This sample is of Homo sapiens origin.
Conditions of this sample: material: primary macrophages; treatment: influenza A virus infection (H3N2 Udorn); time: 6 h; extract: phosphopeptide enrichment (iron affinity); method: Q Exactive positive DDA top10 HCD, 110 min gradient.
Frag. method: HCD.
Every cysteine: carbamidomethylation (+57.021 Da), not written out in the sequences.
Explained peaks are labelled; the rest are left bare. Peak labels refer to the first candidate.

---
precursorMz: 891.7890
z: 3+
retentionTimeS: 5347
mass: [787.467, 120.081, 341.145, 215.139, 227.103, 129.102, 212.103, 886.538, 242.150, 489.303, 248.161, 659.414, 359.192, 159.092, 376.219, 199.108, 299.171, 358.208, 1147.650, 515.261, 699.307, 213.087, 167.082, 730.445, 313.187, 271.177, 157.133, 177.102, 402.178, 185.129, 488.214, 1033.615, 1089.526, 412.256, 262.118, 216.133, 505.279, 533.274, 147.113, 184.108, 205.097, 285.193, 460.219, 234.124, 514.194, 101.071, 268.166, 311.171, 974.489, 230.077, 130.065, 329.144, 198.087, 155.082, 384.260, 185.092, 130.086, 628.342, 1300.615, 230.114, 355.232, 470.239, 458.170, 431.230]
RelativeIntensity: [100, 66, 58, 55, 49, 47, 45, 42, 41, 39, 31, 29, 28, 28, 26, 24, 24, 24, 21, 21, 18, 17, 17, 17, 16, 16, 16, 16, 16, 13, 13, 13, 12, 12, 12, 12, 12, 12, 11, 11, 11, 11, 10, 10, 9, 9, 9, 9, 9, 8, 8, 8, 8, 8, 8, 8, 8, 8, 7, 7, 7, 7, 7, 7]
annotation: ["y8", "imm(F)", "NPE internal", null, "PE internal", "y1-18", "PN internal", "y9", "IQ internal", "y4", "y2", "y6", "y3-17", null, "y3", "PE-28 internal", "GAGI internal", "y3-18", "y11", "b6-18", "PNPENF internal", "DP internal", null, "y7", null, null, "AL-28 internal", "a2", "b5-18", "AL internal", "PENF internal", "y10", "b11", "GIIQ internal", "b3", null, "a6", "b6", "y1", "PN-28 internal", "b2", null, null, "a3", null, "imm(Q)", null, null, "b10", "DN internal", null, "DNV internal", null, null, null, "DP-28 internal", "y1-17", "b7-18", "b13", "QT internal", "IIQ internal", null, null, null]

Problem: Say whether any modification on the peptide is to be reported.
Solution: No reportable modification.

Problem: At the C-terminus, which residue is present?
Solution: K (lysine).

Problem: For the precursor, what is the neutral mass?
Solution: Evaluating 3 × (m/z − 1.00728) gives 2672.345 Da.

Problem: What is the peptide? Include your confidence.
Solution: GFGSALLDNVDPNPENFVGAGIIQTK
Confidence: near certain, 99%

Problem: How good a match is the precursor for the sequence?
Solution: With a calculated m/z of 891.7888, the error comes to +0.2 ppm.

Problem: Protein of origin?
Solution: AP-2 complex subunit alpha-1 (AP2A1, O95782), residues 910 to 935.